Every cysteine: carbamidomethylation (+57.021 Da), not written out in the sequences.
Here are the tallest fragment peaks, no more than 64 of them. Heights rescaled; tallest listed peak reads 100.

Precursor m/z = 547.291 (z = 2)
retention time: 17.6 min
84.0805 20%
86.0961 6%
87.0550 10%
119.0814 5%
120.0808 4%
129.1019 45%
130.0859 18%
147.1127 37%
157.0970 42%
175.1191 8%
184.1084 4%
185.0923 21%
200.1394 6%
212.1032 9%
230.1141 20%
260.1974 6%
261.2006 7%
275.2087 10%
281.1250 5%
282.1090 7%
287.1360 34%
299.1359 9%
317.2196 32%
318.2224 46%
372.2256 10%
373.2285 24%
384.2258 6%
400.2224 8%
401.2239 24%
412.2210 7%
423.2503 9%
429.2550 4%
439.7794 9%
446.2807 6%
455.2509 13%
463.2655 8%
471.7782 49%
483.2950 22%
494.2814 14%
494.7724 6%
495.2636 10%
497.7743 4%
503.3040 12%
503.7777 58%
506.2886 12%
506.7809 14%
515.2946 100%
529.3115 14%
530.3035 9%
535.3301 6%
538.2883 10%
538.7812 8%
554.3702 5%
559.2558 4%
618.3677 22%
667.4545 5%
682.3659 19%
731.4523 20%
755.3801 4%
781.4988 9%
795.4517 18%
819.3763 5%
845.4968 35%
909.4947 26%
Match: SPNLM[Oxidation]M[Oxidation]LKK
How sure: 99%
Close rivals: none close
Modified residues: oxidation on M5 and oxidation on M6
Elemental formula: C46H84N12O14S2
Theoretical neutral mass: 1092.5671 Da
Backbone bonds with an ion: 7 of 8
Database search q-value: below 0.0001
Precursor neutral mass: 1092.567 Da
Explained peaks:
y1 +K 147.11
y2 +K 275.21
y4 +M[Oxidation]L 535.33
y5 +M[Oxidation] 682.37
y6 +L 795.45
y7 +N 909.49
y7++ 455.25
y8++ +P 503.78
b2 +SP 185.09
b3 +N 299.14
b4 +L 412.22
b5 +M[Oxidation] 559.26
b7 +M[Oxidation]L 819.38
y1-H2O 129.10
y1-NH3 130.09
y5-CH4SO 618.37
y6-CH4SO 731.45
y7-CH4SO 845.50
y7-CH4SO++ 423.25
y8-CH4SO++ 471.78
y8-NH3++ 495.26
b3-H2O 281.13
b3-NH3 282.11
b7-CH4SO 755.38
a2 157.10
a4 384.23
prec-CH4SO++ 515.29
prec-H2O++ 538.29
prec-NH3++ 538.78
imm(K-NH3) 84.08
imm(L/I) 86.10
imm(N) 87.06

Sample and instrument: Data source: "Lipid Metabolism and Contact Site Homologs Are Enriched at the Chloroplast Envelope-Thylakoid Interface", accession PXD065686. Taxon: Lathyrus oleraceus. The digest was prepared with trypsin. The experiment used Orbitrap Eclipse as its mass spectrometer.